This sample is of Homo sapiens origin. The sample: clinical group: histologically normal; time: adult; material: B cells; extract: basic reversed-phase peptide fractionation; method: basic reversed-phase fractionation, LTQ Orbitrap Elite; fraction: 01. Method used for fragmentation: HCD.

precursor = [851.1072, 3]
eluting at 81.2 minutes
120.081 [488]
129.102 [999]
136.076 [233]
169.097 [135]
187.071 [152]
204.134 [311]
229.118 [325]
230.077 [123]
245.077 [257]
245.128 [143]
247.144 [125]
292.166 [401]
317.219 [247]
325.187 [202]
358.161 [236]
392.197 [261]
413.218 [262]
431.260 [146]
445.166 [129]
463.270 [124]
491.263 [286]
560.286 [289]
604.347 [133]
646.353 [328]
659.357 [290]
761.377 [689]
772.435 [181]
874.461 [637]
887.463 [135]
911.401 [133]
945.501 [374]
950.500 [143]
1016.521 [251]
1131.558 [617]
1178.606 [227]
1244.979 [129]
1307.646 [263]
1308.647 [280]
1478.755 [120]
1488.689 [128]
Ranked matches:
1. YKPAPFFVLDEIDAALDNTNIGK, probability 99%
Molecular formula: C118H179N27O36; Error: -0.3 ppm; Share of listed intensity explained: 92%; Backbone bonds with an ion: 14 of 22; Protein match: Structural maintenance of chromosomes protein 1A (SMC1A, Q14683); Species: Homo sapiens
Marked peaks: imm F 120.081, y1-H2O 129.102, imm Y 136.076, internal PA 169.097, internal DA 187.071, y2 204.134, internal LD 229.118, internal DN 230.077, internal DE 245.077, internal PF 245.128, internal FV 247.144, b2 292.166, y3 317.219, internal LDE 358.161, internal PFF 392.197, internal PAPF 413.218, y4 431.260, internal DNTN 445.166, internal PFFV 491.263, internal PAPFF 560.286, internal PFFVL 604.347, y6 646.353, internal PAPFFV 659.357, y7 761.377, y8 874.461, b16-NH3^2+ 887.463, y9 945.501, b8 950.500, y10 1016.521, y11 1131.558, b10 1178.606, b11 1307.646, b11 isotope 1308.647, y14 1488.689